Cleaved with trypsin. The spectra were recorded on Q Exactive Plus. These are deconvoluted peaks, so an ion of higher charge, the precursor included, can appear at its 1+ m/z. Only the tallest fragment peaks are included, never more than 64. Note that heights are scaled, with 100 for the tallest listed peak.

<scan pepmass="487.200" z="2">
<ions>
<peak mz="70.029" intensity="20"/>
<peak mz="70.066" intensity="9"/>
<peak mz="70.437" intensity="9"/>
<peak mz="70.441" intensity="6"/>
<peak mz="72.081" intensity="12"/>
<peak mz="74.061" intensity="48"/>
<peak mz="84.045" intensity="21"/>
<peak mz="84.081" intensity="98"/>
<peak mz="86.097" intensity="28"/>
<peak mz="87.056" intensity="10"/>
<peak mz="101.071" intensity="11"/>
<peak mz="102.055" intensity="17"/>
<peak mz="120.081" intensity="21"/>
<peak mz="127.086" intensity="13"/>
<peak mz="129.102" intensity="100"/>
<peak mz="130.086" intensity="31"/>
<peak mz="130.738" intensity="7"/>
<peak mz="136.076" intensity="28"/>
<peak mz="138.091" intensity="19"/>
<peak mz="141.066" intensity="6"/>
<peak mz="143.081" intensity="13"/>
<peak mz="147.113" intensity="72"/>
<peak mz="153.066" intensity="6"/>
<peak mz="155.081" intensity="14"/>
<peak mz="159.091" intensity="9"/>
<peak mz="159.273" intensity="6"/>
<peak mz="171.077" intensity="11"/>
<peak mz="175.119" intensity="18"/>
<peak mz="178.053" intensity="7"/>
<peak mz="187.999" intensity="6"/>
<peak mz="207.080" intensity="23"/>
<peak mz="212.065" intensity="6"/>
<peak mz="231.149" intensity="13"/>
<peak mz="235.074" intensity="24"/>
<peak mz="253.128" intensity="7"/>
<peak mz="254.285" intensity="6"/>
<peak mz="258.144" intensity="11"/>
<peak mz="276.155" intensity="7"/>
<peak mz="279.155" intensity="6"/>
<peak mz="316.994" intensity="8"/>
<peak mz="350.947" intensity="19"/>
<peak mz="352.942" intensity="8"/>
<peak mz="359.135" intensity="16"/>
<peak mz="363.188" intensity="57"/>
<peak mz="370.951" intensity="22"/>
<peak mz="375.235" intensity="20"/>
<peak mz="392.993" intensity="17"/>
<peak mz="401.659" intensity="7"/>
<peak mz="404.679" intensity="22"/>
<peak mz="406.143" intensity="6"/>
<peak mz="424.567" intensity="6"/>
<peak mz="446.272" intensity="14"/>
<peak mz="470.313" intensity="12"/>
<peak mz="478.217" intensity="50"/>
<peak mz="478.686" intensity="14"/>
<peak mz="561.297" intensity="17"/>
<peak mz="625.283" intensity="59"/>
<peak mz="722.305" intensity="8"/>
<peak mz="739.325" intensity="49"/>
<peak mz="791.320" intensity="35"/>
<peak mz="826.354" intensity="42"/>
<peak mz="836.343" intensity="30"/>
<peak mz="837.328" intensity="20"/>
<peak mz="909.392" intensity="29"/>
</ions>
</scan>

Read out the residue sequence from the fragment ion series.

Neutral precursor mass: 972.385 Da, from m/z 487.200 at charge 2+.

From a start of water plus a proton (19.018), the y ions read from the C-terminal end:
y1 147.113: +128.095 = K
y2 276.155: +129.042 = E
y3 363.188: +87.033 = S
y4 478.217: +115.029 = D
y5 625.283: +147.066 = F
y6 739.325: +114.042 = N
y7 826.354: +87.029 = S
What remains between the final y ion and the whole peptide (MH+)? 147.04 = M(+15.99)

Peptide match M(+15.99)SNFDSEK; calc. mass 972.386 Da.

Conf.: 0.99
Assigned peaks:
147.113	y1 +K
276.155	y2 +E
363.188	y3 +S
478.217	y4 +D
625.283	y5 +F
739.325	y6 +N
826.354	y7 +S
235.074	b2 +M(+15.99)S
129.102	y1-H2O
130.086	y1-NH3
258.144	y2-H2O
722.305	y6-NH3
404.679	y7-H2O++
171.077	b2-CH4SO
207.080	a2
478.686	prec-NH3++
84.045	immonium E-H2O
84.081	immonium K-NH3
87.056	immonium N
102.055	immonium E
120.081	immonium F